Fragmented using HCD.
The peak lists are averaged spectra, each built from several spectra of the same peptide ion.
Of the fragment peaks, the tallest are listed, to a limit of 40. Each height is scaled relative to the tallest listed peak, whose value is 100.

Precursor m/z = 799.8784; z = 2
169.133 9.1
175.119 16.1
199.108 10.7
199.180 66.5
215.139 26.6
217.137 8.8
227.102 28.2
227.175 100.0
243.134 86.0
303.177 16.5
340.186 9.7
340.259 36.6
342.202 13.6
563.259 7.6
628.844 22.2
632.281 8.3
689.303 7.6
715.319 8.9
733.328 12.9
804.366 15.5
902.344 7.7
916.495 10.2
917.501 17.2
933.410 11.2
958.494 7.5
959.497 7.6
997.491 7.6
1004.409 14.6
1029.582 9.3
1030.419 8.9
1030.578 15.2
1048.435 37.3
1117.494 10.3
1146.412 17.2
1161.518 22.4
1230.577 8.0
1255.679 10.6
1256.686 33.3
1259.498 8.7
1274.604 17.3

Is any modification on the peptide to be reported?
Yes, it bears phosphorylation on S9 and carbamidomethylation on C10.

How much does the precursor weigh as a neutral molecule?
Evaluating 2 × (m/z − 1.00728) gives 1597.742 Da.

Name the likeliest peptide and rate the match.
ILLLDEATS(ph)C(cam)LDR [high, 90%] / ILLLDEAT(ph)SC(cam)LDR [very low, 5%]
The peaks do not settle the modification site.

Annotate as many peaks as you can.
ion	m/z
y1+	175.119
y4+	563.259
y7+	902.344
y9+	1146.412
y10+	1259.498
b2+	227.175
b3+	340.259
y5-H3PO4+	632.281
y6-H3PO4+	733.328
y7-H3PO4+	804.366
y8-H3PO4+	933.410
y9-H3PO4+	1048.435
y10-H3PO4+	1161.518
y11-H3PO4+	1274.604
a2+	199.180
LLD internal	342.202

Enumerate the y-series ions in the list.
y1, y4, y7, y9 and y10.